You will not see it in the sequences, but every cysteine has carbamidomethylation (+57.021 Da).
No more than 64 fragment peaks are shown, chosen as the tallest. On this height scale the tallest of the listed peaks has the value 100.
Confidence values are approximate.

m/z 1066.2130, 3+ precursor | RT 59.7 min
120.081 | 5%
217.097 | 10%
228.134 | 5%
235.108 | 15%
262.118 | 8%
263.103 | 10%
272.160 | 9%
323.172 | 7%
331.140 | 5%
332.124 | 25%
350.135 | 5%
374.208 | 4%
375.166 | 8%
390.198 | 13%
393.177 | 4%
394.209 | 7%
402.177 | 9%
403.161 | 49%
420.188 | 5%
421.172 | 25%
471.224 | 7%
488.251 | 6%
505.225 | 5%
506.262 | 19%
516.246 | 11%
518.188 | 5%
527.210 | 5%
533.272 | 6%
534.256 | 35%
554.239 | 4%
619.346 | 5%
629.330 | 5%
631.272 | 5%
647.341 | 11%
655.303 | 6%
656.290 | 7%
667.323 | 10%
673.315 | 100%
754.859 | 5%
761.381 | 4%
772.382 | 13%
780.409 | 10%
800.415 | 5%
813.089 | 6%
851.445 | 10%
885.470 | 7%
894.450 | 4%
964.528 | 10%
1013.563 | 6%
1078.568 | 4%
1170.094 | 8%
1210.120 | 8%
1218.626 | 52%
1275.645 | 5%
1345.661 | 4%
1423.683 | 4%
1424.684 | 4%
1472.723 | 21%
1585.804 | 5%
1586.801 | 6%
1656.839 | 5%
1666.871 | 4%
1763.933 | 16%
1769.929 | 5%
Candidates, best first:
1. N[+0.9840]FSAIINPPQACILAIGASEDKLVPADNEK (prob. 98%)
PTMs: deamidation on N1 | Molecular formula: C140H226N36O47S | Theoretical neutral mass: 3195.6122 Da | Precursor mass error: +1.6 ppm | Matched intensity: 76% | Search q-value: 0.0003 | Protein's organism: Homo sapiens | Observed mass: 3195.617 Da | Order taken from the database: N1-F2, P9-I13, G17-D21, P25-A26, N28-K30
Ion assignments: 390.198 [y3 +NEK], 505.225 [y4 +D], 673.315 [y6 +PA], 772.382 [y7 +V], 885.470 [y8 +L], 1013.563 [y9 +K], 1472.723 [y14], 1585.804 [y15 +I], 1656.839 [y16 +A], 1769.929 [y17 +L], 1170.094 [y22^2], 1218.626 [y23^2 +P], 1275.645 [y24^2 +N], 263.103 [b2 +N[+0.9840]F], 350.135 [b3 +S], 421.172 [b4 +A], 534.256 [b5 +I], 647.341 [b6 +I], 761.381 [b7 +N], 655.303 [y6-H2O], 656.290 [y6-NH3], 1210.120 [y23-NH3^2], 332.124 [b3-H2O], 403.161 [b4-H2O], 516.246 [b5-H2O], 235.108 [a2], 393.177 [a4], 506.262 [a5], 619.346 [a6], 228.134 [int(IN)], 272.160 [int(SAI)], 323.172 [int(PPQ)], 394.209 [int(PPQA)], 527.210 [int(PADNE)], 554.239 [int(PPQAC)], 667.323 [int(PPQACI)], 120.081 [imm(F)], 1586.801 [y15 iso1]

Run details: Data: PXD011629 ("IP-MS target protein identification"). Protease: trypsin. Spectra were acquired by HCD fragmentation.